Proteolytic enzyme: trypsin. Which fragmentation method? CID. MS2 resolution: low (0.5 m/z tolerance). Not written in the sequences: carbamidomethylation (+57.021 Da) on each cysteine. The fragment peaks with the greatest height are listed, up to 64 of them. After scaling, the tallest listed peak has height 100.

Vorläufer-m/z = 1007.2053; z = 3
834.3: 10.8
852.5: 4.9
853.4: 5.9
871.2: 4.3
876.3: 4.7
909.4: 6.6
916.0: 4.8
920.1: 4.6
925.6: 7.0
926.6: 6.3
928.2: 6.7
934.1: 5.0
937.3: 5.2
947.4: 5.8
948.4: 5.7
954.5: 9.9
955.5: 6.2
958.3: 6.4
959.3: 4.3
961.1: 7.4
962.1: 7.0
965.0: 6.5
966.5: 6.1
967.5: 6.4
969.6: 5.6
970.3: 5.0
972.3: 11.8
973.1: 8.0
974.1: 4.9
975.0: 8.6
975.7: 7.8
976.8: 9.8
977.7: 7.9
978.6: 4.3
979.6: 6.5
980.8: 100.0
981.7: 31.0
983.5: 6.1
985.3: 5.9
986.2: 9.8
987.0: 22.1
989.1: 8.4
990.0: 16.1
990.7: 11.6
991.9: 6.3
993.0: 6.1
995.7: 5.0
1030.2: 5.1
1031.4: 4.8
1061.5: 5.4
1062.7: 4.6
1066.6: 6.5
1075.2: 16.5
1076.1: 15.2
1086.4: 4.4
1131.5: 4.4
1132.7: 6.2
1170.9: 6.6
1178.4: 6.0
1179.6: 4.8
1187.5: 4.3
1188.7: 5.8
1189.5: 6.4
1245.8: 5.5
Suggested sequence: SITDIINIGIGGSDLGPLM(+15.99)VTEALKPYSK as its M+1 isotope (very low, 30%)
Observed mass: 3018.594 Da (M+1 peak)
Matched peaks: y19^2 at 990.0, y21^2 at 1075.2